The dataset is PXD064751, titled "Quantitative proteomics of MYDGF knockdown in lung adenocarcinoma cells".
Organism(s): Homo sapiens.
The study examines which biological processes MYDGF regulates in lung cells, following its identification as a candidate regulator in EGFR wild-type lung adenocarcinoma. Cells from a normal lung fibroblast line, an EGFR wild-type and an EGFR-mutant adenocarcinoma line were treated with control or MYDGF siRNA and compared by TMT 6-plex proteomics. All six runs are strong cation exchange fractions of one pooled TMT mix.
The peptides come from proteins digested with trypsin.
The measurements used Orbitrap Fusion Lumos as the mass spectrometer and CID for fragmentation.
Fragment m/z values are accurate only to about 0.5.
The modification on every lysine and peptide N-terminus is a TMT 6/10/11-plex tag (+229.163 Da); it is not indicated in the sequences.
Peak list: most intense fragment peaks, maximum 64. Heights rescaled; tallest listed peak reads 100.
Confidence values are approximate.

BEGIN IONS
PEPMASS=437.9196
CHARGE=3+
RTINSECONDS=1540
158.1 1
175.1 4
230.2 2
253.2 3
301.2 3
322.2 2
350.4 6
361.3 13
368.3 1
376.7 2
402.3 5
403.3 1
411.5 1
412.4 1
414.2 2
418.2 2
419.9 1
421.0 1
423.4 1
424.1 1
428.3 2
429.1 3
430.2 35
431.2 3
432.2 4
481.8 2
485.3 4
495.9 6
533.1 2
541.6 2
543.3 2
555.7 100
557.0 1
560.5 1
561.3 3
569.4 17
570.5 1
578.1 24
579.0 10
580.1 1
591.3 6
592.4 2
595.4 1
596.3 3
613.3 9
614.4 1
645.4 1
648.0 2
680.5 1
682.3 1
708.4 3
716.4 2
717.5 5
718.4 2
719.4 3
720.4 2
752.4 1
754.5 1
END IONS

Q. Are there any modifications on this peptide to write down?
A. No, none.

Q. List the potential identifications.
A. AELRQYFR (high)

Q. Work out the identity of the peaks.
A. 175.1 -> y1, 301.2 -> b1, 350.4 -> b4++, 402.3 -> a2, 430.2 -> b2, 431.2 -> b2 isotope, 485.3 -> y3, 495.9 -> b6++, 543.3 -> b3, 569.4 -> b7++, 613.3 -> y4, 614.4 -> y4 isotope